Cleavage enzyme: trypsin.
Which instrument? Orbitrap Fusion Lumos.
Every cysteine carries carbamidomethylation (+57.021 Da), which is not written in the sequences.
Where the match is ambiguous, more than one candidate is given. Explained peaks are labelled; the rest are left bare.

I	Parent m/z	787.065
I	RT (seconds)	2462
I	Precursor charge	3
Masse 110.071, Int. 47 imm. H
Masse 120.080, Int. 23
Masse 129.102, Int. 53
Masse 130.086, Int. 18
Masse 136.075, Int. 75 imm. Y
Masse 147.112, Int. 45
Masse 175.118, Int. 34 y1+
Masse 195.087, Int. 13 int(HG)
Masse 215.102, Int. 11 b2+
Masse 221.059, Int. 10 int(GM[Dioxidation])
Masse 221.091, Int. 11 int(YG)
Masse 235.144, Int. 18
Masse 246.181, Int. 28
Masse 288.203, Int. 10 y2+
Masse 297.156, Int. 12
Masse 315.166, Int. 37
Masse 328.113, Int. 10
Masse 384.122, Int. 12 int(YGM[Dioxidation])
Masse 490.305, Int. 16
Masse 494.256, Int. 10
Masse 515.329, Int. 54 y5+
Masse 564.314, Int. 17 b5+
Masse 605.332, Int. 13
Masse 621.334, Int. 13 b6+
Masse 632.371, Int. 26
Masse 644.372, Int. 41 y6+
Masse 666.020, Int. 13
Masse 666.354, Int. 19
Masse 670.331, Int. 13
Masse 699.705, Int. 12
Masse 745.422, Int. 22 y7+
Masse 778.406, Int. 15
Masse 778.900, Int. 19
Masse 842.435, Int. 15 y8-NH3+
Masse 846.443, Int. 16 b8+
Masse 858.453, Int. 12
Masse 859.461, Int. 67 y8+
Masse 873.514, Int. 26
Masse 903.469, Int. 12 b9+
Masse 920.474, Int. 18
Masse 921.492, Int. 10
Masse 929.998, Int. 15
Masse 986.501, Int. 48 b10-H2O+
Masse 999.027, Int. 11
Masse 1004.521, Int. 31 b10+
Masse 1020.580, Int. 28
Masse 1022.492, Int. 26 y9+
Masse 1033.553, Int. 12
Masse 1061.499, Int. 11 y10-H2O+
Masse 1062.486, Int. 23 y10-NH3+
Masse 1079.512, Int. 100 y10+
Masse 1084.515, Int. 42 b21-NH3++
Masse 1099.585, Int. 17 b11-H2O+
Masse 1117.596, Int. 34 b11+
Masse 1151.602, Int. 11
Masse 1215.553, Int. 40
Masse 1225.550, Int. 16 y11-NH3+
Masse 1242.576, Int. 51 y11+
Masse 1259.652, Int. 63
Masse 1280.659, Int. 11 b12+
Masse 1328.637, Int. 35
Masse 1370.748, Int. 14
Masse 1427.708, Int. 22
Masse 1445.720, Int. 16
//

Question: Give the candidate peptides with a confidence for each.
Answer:
- VDVLHGPQGTLYGM[Dioxidation]NTEGGLIR (prob. 0.90)

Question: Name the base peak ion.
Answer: Identity of m/z 1079.512: y10+ - the last 10 residues (GMNTEGGLIR), charge 1+.